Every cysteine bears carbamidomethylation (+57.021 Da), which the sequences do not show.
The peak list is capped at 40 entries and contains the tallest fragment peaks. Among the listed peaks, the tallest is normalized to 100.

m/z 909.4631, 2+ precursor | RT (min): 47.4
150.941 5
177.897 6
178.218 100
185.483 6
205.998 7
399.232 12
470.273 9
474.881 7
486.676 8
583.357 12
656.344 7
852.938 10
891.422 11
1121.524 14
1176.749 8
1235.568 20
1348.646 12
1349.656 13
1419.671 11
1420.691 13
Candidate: K[+114.0429]GVAINMVTEEDK[+114.0429]R
Conf.: 0.40
Not ruled out: none found
Observed mass: 1816.912 Da
Assignments:
  891.422 y6
  1121.524 y8
  1235.568 y9
  1348.646 y10
  1419.671 y11
  399.232 b3
  470.273 b4
  583.357 b5
  1349.656 y10 isotope

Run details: Sample from Homo sapiens. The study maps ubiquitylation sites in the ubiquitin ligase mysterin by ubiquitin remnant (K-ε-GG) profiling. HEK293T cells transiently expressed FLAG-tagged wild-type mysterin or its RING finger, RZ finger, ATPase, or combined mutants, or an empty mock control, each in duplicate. Sample details: strain: HEK293T; material: cells; genotype: mysterin ATPase mutant (K2426A/K2775A) overexpression; extract: K-ε-GG ubiquitin remnant peptide enrichment. Proteins were proteolysed with trypsin. Tandem mass spectra were obtained on Orbitrap Fusion Lumos by means of HCD fragmentation.